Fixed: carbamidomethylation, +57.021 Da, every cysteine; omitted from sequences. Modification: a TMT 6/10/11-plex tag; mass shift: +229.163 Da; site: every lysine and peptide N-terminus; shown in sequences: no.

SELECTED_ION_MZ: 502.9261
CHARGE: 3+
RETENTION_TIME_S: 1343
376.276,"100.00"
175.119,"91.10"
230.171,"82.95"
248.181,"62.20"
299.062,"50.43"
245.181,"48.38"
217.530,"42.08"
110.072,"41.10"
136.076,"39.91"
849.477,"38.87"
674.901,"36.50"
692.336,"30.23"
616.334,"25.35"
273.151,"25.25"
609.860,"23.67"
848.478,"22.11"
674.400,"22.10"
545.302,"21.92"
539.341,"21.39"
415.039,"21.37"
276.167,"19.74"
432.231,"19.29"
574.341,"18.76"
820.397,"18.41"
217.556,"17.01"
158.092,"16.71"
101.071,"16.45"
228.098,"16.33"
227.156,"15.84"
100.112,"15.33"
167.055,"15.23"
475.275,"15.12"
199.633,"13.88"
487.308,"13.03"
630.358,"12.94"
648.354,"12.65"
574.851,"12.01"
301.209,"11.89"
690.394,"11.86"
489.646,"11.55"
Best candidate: APM[+15.9949]AAQGMVETR
Probability: 99%
Modified residues: oxidation on M3; Elemental formula: C59[13C]4H108N17[15N]O20S2; Calculated monoisotopic mass: 1505.7533 Da; Backbone bonds with an ion: 7 of 11; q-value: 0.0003; Precursor neutral mass: 1505.756 Da; Residues the ladder does not order: P2-M3, G7-E10
Peak annotations: 101.071 Imm-Q | 158.092 y1-NH3+ | 175.119 y1+ | 230.171 tag ion | 276.167 y2+ | 301.209 b1+ | 545.302 b3+ | 616.334 b4+ | 692.336 y6+ | 820.397 y7+

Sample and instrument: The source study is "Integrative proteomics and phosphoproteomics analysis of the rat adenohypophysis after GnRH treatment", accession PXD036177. The origin of the sample is Rattus norvegicus. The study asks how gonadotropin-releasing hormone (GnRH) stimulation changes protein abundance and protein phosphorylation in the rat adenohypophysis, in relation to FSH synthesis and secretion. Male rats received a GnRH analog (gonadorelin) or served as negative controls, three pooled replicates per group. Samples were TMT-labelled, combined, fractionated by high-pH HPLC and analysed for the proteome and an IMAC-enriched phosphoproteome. Digestion protease: trypsin. Run on Q Exactive HF, fragmented with HCD.